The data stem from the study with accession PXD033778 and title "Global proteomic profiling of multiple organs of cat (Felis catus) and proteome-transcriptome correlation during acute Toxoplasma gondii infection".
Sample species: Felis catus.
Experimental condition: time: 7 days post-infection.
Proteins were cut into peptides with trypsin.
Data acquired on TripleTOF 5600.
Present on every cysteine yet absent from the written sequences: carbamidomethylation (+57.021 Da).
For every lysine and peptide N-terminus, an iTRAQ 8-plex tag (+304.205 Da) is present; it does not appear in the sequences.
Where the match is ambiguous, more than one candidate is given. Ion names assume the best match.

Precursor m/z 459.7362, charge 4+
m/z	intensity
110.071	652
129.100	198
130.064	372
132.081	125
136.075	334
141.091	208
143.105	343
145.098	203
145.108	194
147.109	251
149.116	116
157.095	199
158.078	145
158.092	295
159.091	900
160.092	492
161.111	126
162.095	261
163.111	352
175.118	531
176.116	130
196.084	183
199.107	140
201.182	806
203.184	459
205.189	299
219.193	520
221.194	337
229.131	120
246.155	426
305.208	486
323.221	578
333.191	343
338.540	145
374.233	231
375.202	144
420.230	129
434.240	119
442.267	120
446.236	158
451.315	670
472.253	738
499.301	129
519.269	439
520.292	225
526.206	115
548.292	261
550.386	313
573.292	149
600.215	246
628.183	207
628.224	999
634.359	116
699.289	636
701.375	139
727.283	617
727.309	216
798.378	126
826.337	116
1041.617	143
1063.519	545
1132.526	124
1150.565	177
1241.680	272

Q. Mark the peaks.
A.
y1 175.118
y2 246.155
y3 375.202
y4 472.253
y5 573.292
b6 1063.519
b7 1150.565
y1-17 158.092
y2-17 229.131
b7-18 1132.526
imm(W) 159.091

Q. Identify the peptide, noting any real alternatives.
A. DRGEWDSLTPEAR
How sure: 99%

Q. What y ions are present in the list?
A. y1, y2, y3, y4 and y5.

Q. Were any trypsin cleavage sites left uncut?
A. Cleavage was missed after R2, for a total of 1.

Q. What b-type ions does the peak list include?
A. b6 and b7.

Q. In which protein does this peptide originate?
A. Ubiquitin conjugation factor E4 (UBE4A, A0ABI8A8P0), residues 824 to 836.